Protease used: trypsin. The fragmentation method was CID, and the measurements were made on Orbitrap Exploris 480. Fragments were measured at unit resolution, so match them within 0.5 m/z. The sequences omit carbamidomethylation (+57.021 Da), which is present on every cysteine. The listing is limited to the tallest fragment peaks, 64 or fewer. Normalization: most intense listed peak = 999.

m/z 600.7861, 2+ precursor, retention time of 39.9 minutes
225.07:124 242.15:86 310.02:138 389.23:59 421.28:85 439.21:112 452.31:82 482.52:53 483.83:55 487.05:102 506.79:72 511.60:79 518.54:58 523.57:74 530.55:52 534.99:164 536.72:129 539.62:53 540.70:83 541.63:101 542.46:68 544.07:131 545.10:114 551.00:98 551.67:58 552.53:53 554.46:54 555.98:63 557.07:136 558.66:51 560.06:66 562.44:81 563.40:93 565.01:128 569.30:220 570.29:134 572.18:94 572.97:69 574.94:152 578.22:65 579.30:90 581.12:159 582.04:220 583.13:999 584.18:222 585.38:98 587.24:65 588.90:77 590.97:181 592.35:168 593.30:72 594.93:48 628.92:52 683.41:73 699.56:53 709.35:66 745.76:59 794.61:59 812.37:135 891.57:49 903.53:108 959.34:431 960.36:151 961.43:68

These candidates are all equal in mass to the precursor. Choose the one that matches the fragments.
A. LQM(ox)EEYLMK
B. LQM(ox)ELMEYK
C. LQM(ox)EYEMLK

B, which is LQM(ox)ELMEYK. Matched b and y fragment ions: 8 for A, 11 for B and 7 for C.

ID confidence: 0.99
Fragment assignments:
959.34  y7
960.36  y7 13C
310.02  y2
812.37  y6
570.29  y4
225.07  b2-NH3
439.21  y3
242.15  b2
683.41  y5
389.23  b3